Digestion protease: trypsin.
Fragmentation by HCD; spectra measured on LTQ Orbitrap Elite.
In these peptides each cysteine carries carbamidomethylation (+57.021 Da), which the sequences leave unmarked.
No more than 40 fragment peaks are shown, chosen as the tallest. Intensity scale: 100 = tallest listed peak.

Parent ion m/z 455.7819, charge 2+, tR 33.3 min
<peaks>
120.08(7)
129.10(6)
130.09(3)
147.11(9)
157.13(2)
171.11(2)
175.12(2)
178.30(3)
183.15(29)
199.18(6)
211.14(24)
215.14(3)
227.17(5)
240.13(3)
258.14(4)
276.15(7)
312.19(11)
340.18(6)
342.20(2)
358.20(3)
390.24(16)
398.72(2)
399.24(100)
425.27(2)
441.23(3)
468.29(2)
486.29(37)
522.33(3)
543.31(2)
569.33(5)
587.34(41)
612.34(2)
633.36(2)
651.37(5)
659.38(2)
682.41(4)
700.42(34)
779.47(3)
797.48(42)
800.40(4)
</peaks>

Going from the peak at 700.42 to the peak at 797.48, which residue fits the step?
The residue mass of proline (P) is 97.05, which matches the gap of 97.06.

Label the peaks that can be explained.
mz,ion
147.11,y1 +K
276.15,y2 +E
486.29,y4 +PI
587.34,y5 +T
700.42,y6 +L
797.48,y7 +P
399.24,y7²⁺
211.14,b2 +IP
425.27,b4 +LT
522.33,b5 +P
129.10,y1-H2O
130.09,y1-NH3
258.14,y2-H2O
569.33,y5-H2O
682.41,y6-H2O
342.20,y6-NH3²⁺
779.47,y7-H2O
390.24,y7-H2O²⁺
183.15,a2
215.14,LT internal
312.19,PLT internal
340.18,PIE internal
441.23,TPIE internal
651.37,PLTPIE internal

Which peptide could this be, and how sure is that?
* IPLTPIEK 0.99